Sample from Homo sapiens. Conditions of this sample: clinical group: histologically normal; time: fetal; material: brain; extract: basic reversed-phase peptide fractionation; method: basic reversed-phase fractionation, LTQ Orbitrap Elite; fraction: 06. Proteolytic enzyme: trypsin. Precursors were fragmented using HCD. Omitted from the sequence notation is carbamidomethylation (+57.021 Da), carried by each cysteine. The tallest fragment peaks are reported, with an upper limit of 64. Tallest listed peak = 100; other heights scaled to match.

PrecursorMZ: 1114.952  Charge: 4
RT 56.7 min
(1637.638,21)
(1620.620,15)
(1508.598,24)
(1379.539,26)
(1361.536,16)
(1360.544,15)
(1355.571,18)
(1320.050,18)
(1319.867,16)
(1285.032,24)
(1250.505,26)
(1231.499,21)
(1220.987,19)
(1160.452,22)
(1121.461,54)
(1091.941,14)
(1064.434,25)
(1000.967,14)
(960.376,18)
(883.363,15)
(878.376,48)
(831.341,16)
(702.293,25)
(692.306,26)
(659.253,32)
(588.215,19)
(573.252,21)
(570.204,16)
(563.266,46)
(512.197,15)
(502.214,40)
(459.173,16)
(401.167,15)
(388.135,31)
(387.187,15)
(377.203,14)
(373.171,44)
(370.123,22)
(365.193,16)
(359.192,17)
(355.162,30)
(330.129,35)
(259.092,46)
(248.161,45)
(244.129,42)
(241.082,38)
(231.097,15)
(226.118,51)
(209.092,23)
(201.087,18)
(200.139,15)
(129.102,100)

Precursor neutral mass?
M = (m/z − 1.00728) × 4 = 4455.779 Da.

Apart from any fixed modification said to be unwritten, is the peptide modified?
No.

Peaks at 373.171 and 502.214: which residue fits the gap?
The two peaks differ by 129.043; this matches glutamate (E), residue mass 129.043.

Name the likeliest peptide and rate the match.
* DKEEAEEEEAAEEEEAAKEESEEAKEEEEGGEGEEGEETK | confident, 99%

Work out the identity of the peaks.
129.10	y1-H2O
1121.46	y11
226.12	b2-H2O
878.38	y8
563.27	y5
259.09	internal-EE
248.16	y2
373.17	b3
244.13	b2
502.21	b4
241.08	internal-EE-H2O
330.13	internal-EEA
388.14	internal-EEE
355.16	b3-H2O
1379.54	y13
692.31	y6
1250.51	y12
1064.43	y10
702.29	b6
1508.60	y14
370.12	internal-EEE-H2O
1160.45	b10
573.25	b5
1231.50	b11
1637.64	y15
1320.05	y24++
960.38	b8
201.09	internal-EA
1355.57	y25++
359.19	y3-H2O
459.17	internal-EEAE
1361.54	y13-H2O
831.34	b7
200.14	internal-AK
883.36	y16++
1620.62	y15-NH3
387.19	internal-KEE
231.10	internal-ET
401.17	internal-EEAA
1360.54	b12
377.20	y3

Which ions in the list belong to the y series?
y2, y3, y5, y6, y8, y10, y11, y12, y13, y14, y15, y16, y24 and y25.

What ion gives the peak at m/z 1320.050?
At m/z 1320.050 the ion is y24++, which denotes the last 24 residues (AKEESEEAKEEEEGGEGEEGEETK), charge 2+.

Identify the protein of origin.
Neurofilament light polypeptide (NEFL, P07196), residues 482 to 521.

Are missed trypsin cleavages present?
The count is 3, after K2, K18 and K25.